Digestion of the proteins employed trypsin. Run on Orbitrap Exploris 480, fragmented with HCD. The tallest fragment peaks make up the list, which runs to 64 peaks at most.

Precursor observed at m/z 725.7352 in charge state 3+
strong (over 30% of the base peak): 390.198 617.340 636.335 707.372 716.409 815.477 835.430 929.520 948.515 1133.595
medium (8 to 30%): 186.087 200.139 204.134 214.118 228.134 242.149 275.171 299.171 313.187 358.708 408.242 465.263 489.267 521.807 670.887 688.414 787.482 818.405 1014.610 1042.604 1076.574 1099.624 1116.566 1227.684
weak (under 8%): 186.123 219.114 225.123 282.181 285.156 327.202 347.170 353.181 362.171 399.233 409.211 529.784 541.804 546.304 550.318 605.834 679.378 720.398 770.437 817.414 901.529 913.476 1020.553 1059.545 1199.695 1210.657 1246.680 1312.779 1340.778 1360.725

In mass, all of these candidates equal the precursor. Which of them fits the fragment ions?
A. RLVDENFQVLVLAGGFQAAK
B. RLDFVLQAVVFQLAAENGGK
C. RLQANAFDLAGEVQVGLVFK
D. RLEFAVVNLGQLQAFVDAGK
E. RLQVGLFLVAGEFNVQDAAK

Option D, RLEFAVVNLGQLQAFVDAGK. Series b and y, matched ions: 0 for A, 4 for B, 2 for C, 29 for D and 0 for E.

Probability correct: 99%
Fragment assignments:
ion	m/z
GQ internal	186.087
y2-H2O	186.123
NL-CO internal	200.139
y2	204.134
VN internal	214.118
FA internal	219.114
NL internal	228.134
QL internal	242.149
y3	275.171
NLG internal	285.156
LGQ internal	299.171
VVN internal	313.187
VNL internal	327.202
QAF internal	347.170
b6++	358.708
FVD internal	362.171
y4	390.198
b3	399.233
b7++	408.242
y8-H2O++	409.211
b8++	465.263
y5	489.267
b9++	521.807
y10-H2O++	529.784
b10-NH3++	541.804
b4	546.304
b10++	550.318
b11-NH3++	605.834
b5	617.340
y6	636.335
b12++	670.887
a6	688.414
y7	707.372
b6	716.409
b14++	770.437
a7	787.482
b7	815.477
y8-H2O	817.414
y8-NH3	818.405
y8	835.430
a8	901.529
b8	929.520
y9	948.515
a9	1014.610
b9	1042.604
y10-NH3	1059.545
y10	1076.574
b10	1099.624
y11-NH3	1116.566
y11	1133.595
a11	1199.695
b11-NH3	1210.657
b11	1227.684
y12	1246.680
a12	1312.779
b12	1340.778
y13	1360.725